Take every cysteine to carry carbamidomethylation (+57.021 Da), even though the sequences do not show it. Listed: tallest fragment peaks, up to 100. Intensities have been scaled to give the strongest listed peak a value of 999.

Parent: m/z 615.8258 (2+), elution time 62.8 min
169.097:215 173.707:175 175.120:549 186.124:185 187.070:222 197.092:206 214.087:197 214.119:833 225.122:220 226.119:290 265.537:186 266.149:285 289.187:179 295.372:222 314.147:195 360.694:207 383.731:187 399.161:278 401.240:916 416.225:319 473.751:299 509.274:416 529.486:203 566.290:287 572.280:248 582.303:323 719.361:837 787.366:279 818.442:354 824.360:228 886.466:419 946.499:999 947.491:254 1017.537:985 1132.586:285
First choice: VNAGAVHMYIR (near certain)
Theoretical neutral mass: 1229.6339 Da
Intensity explained: 52%
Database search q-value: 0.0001
From protein: 3-dehydroquinate synthase homolog (aq_1922, O67751)
Taxon: Aquifex aeolicus
Neutral mass: 1229.637 Da
Peak assignments:
- y1, 175.120
- a2, 186.124
- b2-NH3, 197.092
- b2, 214.119
- int(NAGA), 314.147
- y8^2+, 473.751
- y9^2+, 509.274
- y10^2+, 566.290
- y4, 582.303
- y5, 719.361
- y6, 818.442
- y8, 946.499
- y9, 1017.537

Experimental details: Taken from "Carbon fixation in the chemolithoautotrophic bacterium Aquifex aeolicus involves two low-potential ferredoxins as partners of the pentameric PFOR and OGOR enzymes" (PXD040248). Source species: Aquifex aeolicus. Recorded for this sample: strain: VF5; material: cells; medium: SME mineral medium with thiosulfate under H2/CO2; time: late exponential phase; extract: total protein extract (5% SDS), S-Trap digestion. Proteins were cut into peptides with trypsin. Setup: Q Exactive, HCD.